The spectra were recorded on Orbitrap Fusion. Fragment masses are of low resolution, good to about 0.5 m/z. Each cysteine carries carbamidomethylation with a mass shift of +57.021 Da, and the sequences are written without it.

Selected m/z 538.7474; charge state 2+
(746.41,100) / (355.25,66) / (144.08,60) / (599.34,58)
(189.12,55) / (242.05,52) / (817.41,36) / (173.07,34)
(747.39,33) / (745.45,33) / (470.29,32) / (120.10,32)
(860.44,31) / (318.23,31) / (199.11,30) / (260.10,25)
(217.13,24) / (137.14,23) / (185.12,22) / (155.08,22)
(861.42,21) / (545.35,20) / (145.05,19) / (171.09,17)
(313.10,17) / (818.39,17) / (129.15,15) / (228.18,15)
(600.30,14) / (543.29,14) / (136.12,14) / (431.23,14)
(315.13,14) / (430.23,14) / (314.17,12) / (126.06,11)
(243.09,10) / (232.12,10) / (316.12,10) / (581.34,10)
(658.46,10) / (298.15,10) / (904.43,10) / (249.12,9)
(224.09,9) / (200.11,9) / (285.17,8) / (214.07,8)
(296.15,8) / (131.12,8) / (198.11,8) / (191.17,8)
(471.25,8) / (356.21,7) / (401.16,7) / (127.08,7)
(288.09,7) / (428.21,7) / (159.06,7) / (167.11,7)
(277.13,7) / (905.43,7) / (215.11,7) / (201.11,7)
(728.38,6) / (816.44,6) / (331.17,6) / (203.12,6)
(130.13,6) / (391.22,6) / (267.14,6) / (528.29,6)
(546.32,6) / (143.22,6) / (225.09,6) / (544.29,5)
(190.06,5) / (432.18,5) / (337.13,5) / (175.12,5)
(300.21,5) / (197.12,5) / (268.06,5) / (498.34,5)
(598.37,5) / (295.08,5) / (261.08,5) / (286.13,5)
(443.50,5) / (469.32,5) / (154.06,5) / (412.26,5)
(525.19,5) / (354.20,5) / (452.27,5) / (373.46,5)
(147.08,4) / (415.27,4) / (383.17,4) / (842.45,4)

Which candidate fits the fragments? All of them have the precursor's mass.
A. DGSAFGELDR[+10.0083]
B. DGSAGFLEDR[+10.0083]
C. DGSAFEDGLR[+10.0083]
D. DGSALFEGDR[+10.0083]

Candidate C: DGSAFEDGLR[+10.0083].

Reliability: 0.99
Marked peaks:
Imm-F: 120.10
b2-H2O: 155.08
y1-H2O: 167.11
b2: 173.07
y1: 185.12
a3: 232.12
b3-H2O: 242.05
b3: 260.10
y2: 298.15
y5²⁺: 300.21
b4-H2O: 313.10
b4: 331.17
y3: 355.25
y3 13C: 356.21
y4-H2O: 452.27
y4: 470.29
y4 13C: 471.25
y5-H2O: 581.34
y5: 599.34
y5 13C: 600.30
y6-H2O: 728.38
y6: 746.41
y6 13C: 747.39
y7: 817.41
y7 13C: 818.39
y8: 904.43
y8 13C: 905.43